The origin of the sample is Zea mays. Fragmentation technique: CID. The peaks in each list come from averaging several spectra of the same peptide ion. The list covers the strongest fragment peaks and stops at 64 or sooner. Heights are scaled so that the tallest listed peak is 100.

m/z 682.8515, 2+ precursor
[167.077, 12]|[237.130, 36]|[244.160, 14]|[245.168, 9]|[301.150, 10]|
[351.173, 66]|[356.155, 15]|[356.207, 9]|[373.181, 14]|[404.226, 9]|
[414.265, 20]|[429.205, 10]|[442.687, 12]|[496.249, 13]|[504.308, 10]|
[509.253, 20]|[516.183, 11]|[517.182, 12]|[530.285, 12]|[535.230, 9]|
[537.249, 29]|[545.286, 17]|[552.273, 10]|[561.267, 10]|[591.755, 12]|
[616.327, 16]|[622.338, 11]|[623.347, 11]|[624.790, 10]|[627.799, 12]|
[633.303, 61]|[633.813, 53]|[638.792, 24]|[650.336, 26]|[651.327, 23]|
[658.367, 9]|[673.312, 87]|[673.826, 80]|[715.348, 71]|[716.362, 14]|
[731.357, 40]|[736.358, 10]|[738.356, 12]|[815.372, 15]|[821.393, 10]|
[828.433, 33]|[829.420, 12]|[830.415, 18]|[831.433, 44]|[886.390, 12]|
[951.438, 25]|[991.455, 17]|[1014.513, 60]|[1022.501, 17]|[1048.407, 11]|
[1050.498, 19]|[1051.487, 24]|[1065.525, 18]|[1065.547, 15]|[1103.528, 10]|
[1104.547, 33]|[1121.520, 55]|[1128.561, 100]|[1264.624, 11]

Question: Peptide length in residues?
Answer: Residue count: 12.

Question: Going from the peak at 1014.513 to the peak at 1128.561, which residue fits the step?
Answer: Delta = 114.048; match: asparagine (N) (residue mass 114.043).

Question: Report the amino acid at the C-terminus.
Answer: K (lysine).

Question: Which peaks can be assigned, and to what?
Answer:
  244.16 y2 +PK
  414.27 y4 +VA
  715.35 y7 +GED
  828.43 y8 +L
  1014.51 y9 +W
  1128.56 y10 +N
  633.30 y11²⁺ +H
  237.13 b2 +VH
  351.17 b3 +N
  537.25 b4 +W
  650.34 b5 +L
  951.44 b8 +GED
  1050.50 b9 +V
  1121.52 b10 +A
  561.27 b10²⁺
  624.79 y11-NH3²⁺
  1103.53 b10-H2O
  552.27 b10-H2O²⁺
  509.25 a4
  622.34 a5
  1022.50 a9
  673.83 parent-H2O²⁺
  633.81 y11²⁺ isotope
  716.36 y7 isotope
  1051.49 b9 isotope

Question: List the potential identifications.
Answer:
#1 VHNWLGEDVAPK, probability 99%

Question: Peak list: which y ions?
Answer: y2, y4, y7, y8, y9, y10 and y11.

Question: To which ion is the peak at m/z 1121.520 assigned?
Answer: You are looking at b10 at m/z 1121.520, which corresponds to the first 10 residues (VHNWLGEDVA), charge 1+.

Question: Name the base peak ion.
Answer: The peak at m/z 1128.561 belongs to y10, i.e. the last 10 residues (NWLGEDVAPK), charge 1+.